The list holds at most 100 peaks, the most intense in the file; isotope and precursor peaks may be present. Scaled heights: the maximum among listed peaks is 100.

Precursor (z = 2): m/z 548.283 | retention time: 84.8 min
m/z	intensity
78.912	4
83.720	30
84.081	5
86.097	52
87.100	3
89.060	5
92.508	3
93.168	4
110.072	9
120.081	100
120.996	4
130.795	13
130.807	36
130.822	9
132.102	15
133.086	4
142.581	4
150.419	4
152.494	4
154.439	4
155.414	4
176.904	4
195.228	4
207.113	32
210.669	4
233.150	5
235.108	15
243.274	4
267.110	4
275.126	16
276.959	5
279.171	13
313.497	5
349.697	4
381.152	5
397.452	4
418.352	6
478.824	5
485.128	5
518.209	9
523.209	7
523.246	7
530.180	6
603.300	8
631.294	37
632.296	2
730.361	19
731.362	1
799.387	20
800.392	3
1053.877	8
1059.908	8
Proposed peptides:
1. HHENLVSFL (0.99)
Chemical formula: C50H74N14O14
Intensity explained: 62%
Bond coverage: 6 of 8
Protein: Twisted gastrulation protein homolog 1 (TWSG1, Q9GZX9)
Residues: 129-137
Species: Homo sapiens
Measured neutral mass: 1094.551 Da
Stretches of unproven order: E3-N4
Ion assignments: imm. L/I = 86.097 | imm. L/I isotope = 87.100 | imm. H = 110.072 | imm. F = 120.081 | y1 = 132.102 | internal SF-CO = 207.113 | internal SF = 235.108 | internal HE = 267.110 | b2 = 275.126 | y2 = 279.171 | internal HEN = 381.152 | b4 = 518.209 | a5 = 603.300 | b5 = 631.294 | b5 isotope = 632.296 | b6 = 730.361 | b6 isotope = 731.362 | b7-H2O = 799.387 | b7-H2O isotope = 800.392

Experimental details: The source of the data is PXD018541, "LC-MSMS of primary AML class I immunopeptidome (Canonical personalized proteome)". Sample species: Homo sapiens. Conditions of this sample: material: leukemic blasts; clinical group: acute myeloid leukemia; extract: MHC class I peptides. Measurement was carried out with no protease digestion. Tandem mass spectra were obtained on Q Exactive HF.